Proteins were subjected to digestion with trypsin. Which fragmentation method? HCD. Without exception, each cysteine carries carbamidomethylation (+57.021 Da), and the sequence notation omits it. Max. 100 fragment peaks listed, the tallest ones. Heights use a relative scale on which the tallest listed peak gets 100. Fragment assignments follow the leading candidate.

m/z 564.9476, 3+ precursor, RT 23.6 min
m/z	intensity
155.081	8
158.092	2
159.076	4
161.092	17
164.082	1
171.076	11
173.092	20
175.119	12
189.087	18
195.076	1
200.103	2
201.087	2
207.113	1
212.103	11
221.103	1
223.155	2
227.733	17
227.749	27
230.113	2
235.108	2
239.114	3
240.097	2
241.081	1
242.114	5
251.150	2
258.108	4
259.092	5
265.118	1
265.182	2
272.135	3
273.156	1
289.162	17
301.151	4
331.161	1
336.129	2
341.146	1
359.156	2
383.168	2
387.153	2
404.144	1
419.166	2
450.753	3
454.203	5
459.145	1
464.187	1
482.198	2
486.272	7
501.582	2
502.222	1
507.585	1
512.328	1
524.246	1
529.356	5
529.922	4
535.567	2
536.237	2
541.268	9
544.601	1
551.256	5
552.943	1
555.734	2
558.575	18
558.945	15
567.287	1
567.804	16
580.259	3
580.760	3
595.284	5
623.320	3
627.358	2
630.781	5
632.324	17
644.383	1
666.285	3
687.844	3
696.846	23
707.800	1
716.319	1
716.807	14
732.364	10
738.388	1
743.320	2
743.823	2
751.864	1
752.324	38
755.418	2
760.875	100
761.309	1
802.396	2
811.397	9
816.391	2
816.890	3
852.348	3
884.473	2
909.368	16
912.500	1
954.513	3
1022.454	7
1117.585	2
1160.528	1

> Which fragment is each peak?
y1 +R (175.119), y4 +VVR (529.356), y4^2 (265.182), y5 +D (644.383), y7^2 +QQ (450.753), y8^2 +A (486.272), y9^2 +Y (567.804), y10^2 +E (632.324), y11^2 +E (696.846), y12^2 +A (732.364), y13^2 +G (760.875), y13^3 (507.585), y14^2 +T (811.397), y14^3 (541.268), b2 +AT (173.092), b3 +G (230.113), b4 +A (301.151), y1-NH3 (158.092), y4-NH3 (512.328), y5-NH3 (627.358), y6-NH3 (755.418), y8-NH3 (954.513), y10-H2O^2 (623.320), y11-H2O^2 (687.844), y13-H2O^2 (751.864), y14-H2O^2 (802.396), b2-H2O (155.081), b3-H2O (212.103), a4 (273.156), precursor-H2O^3 (558.945), internal-TG (159.076), internal-AQ (200.103), internal-AE (201.087), internal-YA-CO (207.113), internal-YA (235.108), internal-GAE-H2O (240.097), internal-EE-H2O (241.081), internal-GAE (258.108), internal-EE (259.092), internal-TGAE (359.156), internal-GAEE (387.153)

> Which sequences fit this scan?
ATGAEEYAQQDVVRR
Chance of being right: 99%
Also possible: none